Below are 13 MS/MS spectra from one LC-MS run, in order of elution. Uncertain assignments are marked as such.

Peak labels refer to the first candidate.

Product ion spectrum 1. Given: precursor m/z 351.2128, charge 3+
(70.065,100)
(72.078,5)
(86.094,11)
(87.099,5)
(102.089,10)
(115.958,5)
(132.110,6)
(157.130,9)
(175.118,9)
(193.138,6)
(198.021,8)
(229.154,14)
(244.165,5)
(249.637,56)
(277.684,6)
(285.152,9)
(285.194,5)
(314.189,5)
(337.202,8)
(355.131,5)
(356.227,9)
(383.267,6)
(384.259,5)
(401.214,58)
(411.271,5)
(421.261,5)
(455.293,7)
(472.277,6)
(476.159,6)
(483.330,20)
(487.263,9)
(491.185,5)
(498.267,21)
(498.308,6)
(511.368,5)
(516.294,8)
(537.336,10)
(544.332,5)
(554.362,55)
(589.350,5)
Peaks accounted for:
175.12 y1
401.21 y3
498.27 y4
249.64 y4^2
285.15 y5^2
285.19 b2
384.26 b3
483.33 b4
554.36 b5
277.68 b5^2
537.34 b5-17
70.07 Imm-P
72.08 Imm-V
86.09 Imm-L/I
Likeliest peptide: [+43.0058]-IKVVAPPER
Chance of being right: 0.50
Other contenders: IK[+43.0058]VVAPPER (0.35)
The peaks do not settle the modification site.

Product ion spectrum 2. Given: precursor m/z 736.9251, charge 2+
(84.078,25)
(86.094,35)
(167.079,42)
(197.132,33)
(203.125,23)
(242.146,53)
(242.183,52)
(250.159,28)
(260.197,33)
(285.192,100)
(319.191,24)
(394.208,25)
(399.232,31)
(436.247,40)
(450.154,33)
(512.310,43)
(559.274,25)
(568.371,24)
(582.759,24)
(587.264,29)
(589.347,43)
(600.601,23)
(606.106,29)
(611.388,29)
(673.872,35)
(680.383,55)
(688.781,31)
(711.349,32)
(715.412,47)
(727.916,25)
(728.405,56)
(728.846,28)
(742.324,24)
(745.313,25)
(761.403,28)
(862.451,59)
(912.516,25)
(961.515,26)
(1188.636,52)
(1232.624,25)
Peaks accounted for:
260.20 y2
589.35 y5
761.40 y7
862.45 y8
961.52 y9
1188.64 y11
680.38 y12^2
285.19 b2
399.23 b3
512.31 b4
611.39 b5
727.92 parent-18^2
728.41 parent-17^2
86.09 Imm-L/I
Likeliest peptide: IK[+43.0058]NLVTGDISELK
Chance of being right: 0.85

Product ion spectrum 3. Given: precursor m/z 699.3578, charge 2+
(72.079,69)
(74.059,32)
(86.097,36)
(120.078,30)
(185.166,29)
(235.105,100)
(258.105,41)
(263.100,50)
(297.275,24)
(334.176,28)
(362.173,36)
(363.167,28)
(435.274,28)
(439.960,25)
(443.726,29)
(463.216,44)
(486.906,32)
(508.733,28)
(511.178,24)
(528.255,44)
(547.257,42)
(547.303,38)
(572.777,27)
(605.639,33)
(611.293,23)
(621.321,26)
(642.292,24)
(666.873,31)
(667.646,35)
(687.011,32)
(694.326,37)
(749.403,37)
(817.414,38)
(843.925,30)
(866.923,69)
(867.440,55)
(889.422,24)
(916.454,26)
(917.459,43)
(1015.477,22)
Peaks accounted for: no ion series assigned
Likeliest peptide: no reliable match

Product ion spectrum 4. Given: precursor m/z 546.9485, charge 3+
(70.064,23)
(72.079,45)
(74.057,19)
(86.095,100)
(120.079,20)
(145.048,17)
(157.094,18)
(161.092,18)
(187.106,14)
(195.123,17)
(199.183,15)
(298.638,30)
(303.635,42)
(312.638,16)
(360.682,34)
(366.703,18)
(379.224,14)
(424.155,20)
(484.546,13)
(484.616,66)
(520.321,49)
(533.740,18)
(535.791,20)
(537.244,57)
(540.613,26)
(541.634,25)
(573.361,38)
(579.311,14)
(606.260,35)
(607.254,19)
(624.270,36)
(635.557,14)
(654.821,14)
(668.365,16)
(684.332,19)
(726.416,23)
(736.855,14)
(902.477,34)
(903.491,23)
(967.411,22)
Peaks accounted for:
573.36 y5
902.48 y8
424.16 b4
624.27 b6
312.64 b6^2
967.41 b9
533.74 b10^2
606.26 b6-18
303.64 b6-18^2
72.08 Imm-V
86.10 Imm-L/I
Likeliest peptide: HN[+0.9840]GNISLDDVIEIAK
Chance of being right: 0.65
Other contenders: HNGN[+0.9840]ISLDDVIEIAK (0.05)
The peaks do not settle the modification site.

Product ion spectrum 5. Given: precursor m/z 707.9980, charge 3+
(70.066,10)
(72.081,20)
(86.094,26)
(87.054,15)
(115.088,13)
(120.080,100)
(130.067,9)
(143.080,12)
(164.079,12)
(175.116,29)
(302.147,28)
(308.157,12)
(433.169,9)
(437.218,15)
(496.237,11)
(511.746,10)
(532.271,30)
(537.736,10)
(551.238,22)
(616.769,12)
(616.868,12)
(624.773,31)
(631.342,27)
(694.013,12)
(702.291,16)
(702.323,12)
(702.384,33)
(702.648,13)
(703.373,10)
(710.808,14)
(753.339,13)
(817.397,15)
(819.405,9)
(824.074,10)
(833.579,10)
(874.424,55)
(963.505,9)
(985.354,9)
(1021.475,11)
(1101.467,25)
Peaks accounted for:
175.12 y1
532.27 y4
631.34 y5
702.38 y6
817.40 y7
874.42 y8
1021.48 y9
143.08 b2
753.34 b8
1101.47 b11
551.24 b11^2
624.77 b12^2
710.81 b14^2
702.29 b14-17^2
115.09 a2
702.32 parent-17^3
72.08 Imm-V
86.09 Imm-L/I
87.05 Imm-N
120.08 Imm-F
Likeliest peptide: AAAALHDCFSNFGDAVDEIR
Chance of being right: 0.90

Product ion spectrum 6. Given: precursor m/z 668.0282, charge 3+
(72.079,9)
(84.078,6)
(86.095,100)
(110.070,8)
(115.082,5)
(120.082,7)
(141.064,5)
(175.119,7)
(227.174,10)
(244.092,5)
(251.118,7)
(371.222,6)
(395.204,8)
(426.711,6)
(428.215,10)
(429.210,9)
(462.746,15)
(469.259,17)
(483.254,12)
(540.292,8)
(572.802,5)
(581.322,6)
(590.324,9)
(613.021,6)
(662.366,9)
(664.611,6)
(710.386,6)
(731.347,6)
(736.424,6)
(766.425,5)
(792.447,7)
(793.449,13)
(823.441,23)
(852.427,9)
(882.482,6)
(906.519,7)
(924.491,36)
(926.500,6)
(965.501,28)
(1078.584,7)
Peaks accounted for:
175.12 y1
395.20 y3
766.43 y6
823.44 y7
924.49 y8
462.75 y8^2
852.43 b8
426.71 b8^2
965.50 b9
483.25 b9^2
1078.58 b10
590.32 b11^2
581.32 b11-18^2
710.39 b14-17^2
662.37 parent-17^3
227.17 int LI
244.09 int EN
72.08 Imm-V
86.10 Imm-L/I
110.07 Imm-H
Likeliest peptide: TALSHVENLITGVTK[+43.0058]GYR
Chance of being right: 0.40

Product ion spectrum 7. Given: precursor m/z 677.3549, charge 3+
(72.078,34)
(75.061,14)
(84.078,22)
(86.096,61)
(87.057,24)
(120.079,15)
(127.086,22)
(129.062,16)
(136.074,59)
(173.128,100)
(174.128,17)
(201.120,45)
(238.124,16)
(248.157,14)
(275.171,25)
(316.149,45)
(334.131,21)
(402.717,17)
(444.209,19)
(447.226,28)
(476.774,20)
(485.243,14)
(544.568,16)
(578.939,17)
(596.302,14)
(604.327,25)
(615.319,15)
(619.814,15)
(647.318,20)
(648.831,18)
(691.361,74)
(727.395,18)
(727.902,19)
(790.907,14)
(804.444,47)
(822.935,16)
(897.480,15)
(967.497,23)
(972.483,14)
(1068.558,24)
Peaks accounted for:
248.16 y2
604.33 y6
691.36 y7
804.44 y8
402.72 y8^2
967.50 y9
1068.56 y10
648.83 y12^2
201.12 b2
316.15 b3
173.13 a2
86.10 Imm-L/I
120.08 Imm-F
136.07 Imm-Y
Likeliest peptide: SLDAFLSGK[+43.0058]TYISGDALTK
Chance of being right: 0.80

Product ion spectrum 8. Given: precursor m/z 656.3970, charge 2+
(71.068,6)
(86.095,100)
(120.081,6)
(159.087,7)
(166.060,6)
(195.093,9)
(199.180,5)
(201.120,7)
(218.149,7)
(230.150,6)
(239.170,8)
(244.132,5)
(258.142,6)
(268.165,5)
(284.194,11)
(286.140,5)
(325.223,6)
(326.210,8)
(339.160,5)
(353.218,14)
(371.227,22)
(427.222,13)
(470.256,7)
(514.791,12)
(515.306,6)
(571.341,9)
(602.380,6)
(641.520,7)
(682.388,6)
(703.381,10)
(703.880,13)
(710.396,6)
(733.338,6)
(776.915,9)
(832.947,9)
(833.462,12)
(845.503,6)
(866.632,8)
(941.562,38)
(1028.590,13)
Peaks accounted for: no ion series assigned
Likeliest peptide: unidentified

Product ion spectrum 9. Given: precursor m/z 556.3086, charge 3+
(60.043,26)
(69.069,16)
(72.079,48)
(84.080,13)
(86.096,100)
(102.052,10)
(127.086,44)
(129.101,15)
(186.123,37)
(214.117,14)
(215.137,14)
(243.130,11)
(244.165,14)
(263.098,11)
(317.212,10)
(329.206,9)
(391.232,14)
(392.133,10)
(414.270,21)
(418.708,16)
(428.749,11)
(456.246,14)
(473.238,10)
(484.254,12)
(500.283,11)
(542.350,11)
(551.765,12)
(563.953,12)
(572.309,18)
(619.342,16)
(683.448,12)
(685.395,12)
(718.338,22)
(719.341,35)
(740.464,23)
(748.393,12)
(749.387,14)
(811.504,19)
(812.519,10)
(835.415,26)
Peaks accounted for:
244.17 y2
391.23 y3
619.34 y5
214.12 b2
456.25 b4
718.34 b6
129.10 y1-18
186.12 a2
473.24 int VEFP
60.04 Imm-S
72.08 Imm-V
84.08 Imm-K-17
86.10 Imm-L/I
719.34 b6+i
Likeliest peptide: NVLEFDISKVEFPK isolated at M+2
Chance of being right: 0.65

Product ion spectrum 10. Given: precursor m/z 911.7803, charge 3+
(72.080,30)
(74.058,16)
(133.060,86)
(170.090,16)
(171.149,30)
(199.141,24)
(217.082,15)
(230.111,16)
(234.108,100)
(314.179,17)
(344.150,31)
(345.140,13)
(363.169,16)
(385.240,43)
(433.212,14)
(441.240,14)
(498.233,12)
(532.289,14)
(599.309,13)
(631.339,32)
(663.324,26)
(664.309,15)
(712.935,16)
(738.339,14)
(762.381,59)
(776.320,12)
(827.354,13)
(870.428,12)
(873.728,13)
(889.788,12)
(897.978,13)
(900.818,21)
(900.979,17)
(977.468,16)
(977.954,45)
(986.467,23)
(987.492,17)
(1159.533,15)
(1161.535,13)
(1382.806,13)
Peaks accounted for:
133.06 y1
234.11 y2
1159.53 y10
986.47 y19^2
199.14 b2
631.34 b6
762.38 b7
987.49 b9
217.08 y2-17
344.15 y3-18
345.14 y3-17
664.31 y12-18^2
977.47 y19-18^2
977.95 y19-17^2
171.15 a2
230.11 int QT
72.08 Imm-V
Likeliest peptide: VVDVFAMPQSGTGVSVEAVDHVFQTN
Chance of being right: 0.90

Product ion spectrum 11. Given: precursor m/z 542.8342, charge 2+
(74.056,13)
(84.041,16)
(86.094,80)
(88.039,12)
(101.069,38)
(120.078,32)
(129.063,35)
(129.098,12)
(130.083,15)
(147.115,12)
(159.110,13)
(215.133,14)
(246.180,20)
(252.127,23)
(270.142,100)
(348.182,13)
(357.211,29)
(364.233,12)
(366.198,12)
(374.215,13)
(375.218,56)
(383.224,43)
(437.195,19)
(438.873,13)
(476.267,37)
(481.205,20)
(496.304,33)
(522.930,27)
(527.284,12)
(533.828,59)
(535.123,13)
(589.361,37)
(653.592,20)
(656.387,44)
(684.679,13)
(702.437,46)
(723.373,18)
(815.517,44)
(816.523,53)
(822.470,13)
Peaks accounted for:
147.12 y1
246.18 y2
375.22 y3
476.27 y4
589.36 y5
702.44 y6
815.52 y7
270.14 b2
383.22 b3
496.30 b4
130.08 y1-17
357.21 y3-18
252.13 b2-18
366.20 b3-17
822.47 b7-17
533.83 parent-18^2
86.09 Imm-L/I
101.07 Imm-Q
Likeliest peptide: [+27.9949]-IQLLLTEVK
Chance of being right: 0.90

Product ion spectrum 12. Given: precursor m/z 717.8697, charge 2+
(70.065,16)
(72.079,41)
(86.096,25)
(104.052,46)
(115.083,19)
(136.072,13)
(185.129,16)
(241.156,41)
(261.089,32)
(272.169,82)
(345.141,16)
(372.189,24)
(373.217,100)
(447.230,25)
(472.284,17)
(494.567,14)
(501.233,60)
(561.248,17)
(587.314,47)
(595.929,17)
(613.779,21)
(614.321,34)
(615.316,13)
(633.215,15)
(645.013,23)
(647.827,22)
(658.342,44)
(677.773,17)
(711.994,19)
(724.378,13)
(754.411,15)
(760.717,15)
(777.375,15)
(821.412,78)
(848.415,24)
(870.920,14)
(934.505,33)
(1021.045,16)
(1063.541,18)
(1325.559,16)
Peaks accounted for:
272.17 y2
373.22 y3
472.28 y4
587.31 y5
658.34 y6
821.41 y7
934.51 y8
1063.54 y9
241.16 b2
372.19 b3
501.23 b4
614.32 b5
777.38 b6
848.42 b7
261.09 int ME
70.07 Imm-P
72.08 Imm-V
86.10 Imm-L/I
104.05 Imm-M
136.07 Imm-Y
Likeliest peptide: [+27.9949]-IVMELYADVTPR
Chance of being right: 0.90

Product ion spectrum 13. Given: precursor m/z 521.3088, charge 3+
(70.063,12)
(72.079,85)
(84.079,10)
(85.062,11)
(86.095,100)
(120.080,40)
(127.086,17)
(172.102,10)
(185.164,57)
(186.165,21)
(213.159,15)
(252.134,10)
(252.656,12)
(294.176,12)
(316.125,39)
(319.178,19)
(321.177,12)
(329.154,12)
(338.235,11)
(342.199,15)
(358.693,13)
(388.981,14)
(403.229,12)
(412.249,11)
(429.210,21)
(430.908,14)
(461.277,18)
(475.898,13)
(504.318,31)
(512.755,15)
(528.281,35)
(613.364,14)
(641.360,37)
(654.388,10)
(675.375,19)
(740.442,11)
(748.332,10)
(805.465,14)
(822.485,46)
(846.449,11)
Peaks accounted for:
294.18 y2
504.32 y4
822.49 y6
461.28 y7^2
675.38 y10^2
213.16 b2
528.28 b4
641.36 b5
740.44 b6
805.47 y6-17
403.23 y6-17^2
185.16 a2
319.18 int FK[+43.0058]
342.20 int ELV
429.21 int WEL
70.06 Imm-P
72.08 Imm-V
86.10 Imm-L/I
120.08 Imm-F
Likeliest peptide: LVWELVFK[+43.0058]PLFK
Chance of being right: 0.45
Other contenders: LVWELVFKPLFK[+43.0058] (0.45)
The peaks do not settle the modification site.

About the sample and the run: Species: Morus alba. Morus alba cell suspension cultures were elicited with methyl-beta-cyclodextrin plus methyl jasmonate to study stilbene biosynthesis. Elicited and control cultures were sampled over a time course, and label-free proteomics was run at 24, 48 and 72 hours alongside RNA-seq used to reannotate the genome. Enzyme used for proteolysis: trypsin. Acquired on 6550 iFunnel Q-TOF LC/MS with CID.